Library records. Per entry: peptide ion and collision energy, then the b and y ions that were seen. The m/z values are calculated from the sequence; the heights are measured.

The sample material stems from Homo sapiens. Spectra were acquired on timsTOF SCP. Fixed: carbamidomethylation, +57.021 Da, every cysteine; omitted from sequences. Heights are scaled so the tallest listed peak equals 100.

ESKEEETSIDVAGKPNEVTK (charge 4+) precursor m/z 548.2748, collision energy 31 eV
248.160	56	y2
302.135	81	b5++
344.187	72	y6++
347.229	49	y3
366.656	69	b6++
417.180	79	b7++
436.745	48	y8++
472.264	60	y9++
474.219	47	b4
476.271	68	y4
521.798	79	y10++
574.751	50	b10++
579.312	32	y11++
590.314	18	y5
603.262	49	b5
635.854	100	y12++
679.370	83	y13++
687.367	87	y6
732.305	34	b6
815.462	18	y7
833.352	45	b7
858.936	37	y16++
872.484	31	y8
920.384	13	b8
943.521	59	y9
1042.589	40	y10

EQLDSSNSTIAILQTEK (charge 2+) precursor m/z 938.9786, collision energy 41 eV
258.108	45	b2
276.155	55	y2
371.193	60	b3
377.203	76	y3
486.219	57	b4
505.262	49	y4
573.251	30	b5
618.346	100	y5
660.284	23	b6
731.430	48	y6
802.467	60	y7
915.551	53	y8
1016.599	16	y9
1103.631	13	y10
1259.611	34	b12
1391.738	42	y13

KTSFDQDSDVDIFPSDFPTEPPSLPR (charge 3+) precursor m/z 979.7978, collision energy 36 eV
333.700	100	y6++
464.250	85	b4
497.272	78	y9++
666.393	48	y6
676.304	95	b12++
720.362	89	y13++
793.896	77	y14++
798.365	35	b14++
972.929	83	b17++
993.536	53	y9
1021.455	54	b18++
1123.490	20	b10
1140.605	28	y10
1342.664	79	y12

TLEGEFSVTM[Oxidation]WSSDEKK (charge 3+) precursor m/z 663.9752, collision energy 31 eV
275.208	85	y2
344.182	85	b3
693.341	78	y6
795.361	100	y13++
823.872	79	y14++
1026.456	62	y8

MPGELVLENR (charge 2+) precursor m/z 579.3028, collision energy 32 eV
286.122	37	b3
289.162	30	y2
415.165	7	b4
418.204	57	y3
528.249	24	b5
531.289	51	y4
627.317	23	b6
630.357	100	y5
743.441	45	y6
869.444	23	b8
872.484	25	y7
929.505	24	y8
983.487	19	b9
1026.558	16	y9

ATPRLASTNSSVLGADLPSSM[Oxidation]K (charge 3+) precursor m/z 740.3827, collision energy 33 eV
381.180	37	y3
426.246	56	b4
517.763	54	y10++
539.330	37	b5
543.781	100	b11++
565.265	48	y5
610.367	34	b6
610.813	38	y12++
649.857	44	b13++
678.349	36	y6
678.367	60	b14++
697.399	29	b7
713.886	35	b15++
771.400	29	b16++
793.376	29	y7
798.447	42	b8
827.942	50	b17++
864.413	20	y8
912.490	47	b9
921.435	30	y9
1034.519	36	y10
1086.554	24	b11
1133.587	20	y11
1185.622	17	b12